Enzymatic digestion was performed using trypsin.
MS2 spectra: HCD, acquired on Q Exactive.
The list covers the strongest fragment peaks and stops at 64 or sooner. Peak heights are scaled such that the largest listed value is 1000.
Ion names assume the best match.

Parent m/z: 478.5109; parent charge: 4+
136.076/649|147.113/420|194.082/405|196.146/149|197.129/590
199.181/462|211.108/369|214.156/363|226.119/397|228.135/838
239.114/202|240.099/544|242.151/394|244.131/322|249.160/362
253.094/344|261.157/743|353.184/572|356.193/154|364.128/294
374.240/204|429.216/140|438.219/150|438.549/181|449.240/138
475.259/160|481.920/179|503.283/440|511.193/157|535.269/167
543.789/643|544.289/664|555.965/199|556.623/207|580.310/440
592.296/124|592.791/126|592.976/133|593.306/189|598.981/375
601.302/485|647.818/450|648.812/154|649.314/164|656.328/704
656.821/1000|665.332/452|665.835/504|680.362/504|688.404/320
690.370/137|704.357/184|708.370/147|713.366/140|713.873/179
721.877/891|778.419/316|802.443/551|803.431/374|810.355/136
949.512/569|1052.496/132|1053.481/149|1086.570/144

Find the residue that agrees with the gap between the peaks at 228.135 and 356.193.
The spacing comes out at 128.058. That corresponds to glutamine (Q), residue mass 128.059.

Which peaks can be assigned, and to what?
147.113 = y1; 261.157 = y2; 374.240 = y3; 503.283 = y4; 688.404 = y6; 802.443 = y7; 949.512 = y8; 475.259 = y8++; 1086.570 = y9; 543.789 = y9++; 601.302 = y10++; 665.332 = y11++; 721.877 = y12++; 778.419 = y13++; 228.135 = b2; 356.193 = b3; 244.131 = y2-NH3; 592.296 = y10-H2O++; 592.791 = y10-NH3++; 656.328 = y11-H2O++; 656.821 = y11-NH3++; 713.366 = y12-NH3++; 211.108 = b2-NH3; 214.156 = int QL-CO; 242.151 = int QL; 253.094 = int DH; 544.289 = y9++ isotope; 665.835 = y11++ isotope; 713.873 = y12-NH3++ isotope

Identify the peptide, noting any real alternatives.
VQQLLQDHFNGKELNK
Reliability: 0.99
Also possible: none

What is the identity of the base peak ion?
Ion y11-NH3++ is the peak at m/z 656.821: the last 11 residues (QDHFNGKELNK), charge 2+ after loss of ammonia.

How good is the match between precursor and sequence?
The m/z should be 478.5075 in theory, so the error is +7.0 ppm.

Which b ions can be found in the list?
b2 and b3.

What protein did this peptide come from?
Heat shock cognate 70 kDa protein 2 (hspE-1, Q557E0), residues 345 to 360.